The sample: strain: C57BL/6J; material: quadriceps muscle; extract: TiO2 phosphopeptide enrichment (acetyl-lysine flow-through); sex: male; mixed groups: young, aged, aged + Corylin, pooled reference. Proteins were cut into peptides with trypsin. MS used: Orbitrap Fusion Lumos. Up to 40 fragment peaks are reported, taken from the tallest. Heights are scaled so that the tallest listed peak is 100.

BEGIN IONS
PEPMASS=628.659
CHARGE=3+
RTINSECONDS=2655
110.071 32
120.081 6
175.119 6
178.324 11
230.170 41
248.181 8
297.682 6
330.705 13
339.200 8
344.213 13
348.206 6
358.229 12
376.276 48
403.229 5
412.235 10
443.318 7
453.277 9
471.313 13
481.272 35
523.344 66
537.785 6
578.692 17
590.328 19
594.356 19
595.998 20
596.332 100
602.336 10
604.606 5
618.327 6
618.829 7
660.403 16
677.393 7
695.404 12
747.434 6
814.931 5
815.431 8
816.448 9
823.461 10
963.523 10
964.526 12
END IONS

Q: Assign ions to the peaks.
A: y1 +K(tmt) (376.276); y2 +F (523.344); y3 +H (660.403); y3++ (330.705); y4 +S (747.434); b1 +(tmt)-N (344.213); b2 +H (481.272); b3 +L (594.356); b3++ (297.682); b4 +T (695.404); b4++ (348.206); b5 +Q (823.461); b5++ (412.235); y5-H3PO4 (816.448); y6-H3PO4 (963.523); b4-H2O (677.393); b4-H2O++ (339.200); b5-H2O++ (403.229); a2 (453.277); precursor-H3PO4+++ (595.998); immonium H (110.071); immonium F (120.081); whole tag (230.170); y6-H3PO4 iso1 (964.526)

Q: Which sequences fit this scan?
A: (tmt)-NHLTQFS(ph)SHFK(tmt) (good, 90%) or (tmt)-NHLTQFSS(ph)HFK(tmt) (speculative, 5%)
The peaks do not settle the modification site.

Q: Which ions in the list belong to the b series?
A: b1, b2, b3, b4 and b5.

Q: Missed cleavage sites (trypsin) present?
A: There are none.

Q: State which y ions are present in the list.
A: y1, y2, y3 and y4.

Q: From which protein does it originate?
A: Glycogen debranching enzyme (Agl, F8VPN4), residues 865 to 875.